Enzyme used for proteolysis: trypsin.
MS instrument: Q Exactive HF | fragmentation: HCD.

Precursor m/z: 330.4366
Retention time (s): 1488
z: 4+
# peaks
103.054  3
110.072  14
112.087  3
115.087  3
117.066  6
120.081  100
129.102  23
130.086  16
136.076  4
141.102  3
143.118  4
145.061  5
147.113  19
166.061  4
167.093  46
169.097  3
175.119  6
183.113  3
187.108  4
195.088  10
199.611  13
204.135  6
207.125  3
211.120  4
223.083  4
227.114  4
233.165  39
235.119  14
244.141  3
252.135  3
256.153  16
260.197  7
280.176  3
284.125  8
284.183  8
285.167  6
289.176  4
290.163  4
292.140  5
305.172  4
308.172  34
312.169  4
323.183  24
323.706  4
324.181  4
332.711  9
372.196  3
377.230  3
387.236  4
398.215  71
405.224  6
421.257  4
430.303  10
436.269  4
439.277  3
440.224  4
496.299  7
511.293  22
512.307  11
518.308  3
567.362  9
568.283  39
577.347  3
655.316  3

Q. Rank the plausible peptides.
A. SGARPADPHGLLK
Reliability: very high, 99%

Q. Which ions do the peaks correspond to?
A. y1 at 147.11; y2 at 260.20; y4 at 430.30; y5 at 567.36; y5^2+ at 284.18; y6^2+ at 332.71; b2 at 145.06; b4 at 372.20; b7 at 655.32; y1-H2O at 129.10; y1-NH3 at 130.09; a2 at 117.07; Imm-H at 110.07; Imm-R-NH3 at 112.09

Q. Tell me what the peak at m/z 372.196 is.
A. m/z 372.196 is labelled b4, which refers to the first 4 residues (SGAR), charge 1+.

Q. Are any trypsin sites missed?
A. It has none.

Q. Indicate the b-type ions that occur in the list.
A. b2, b4 and b7.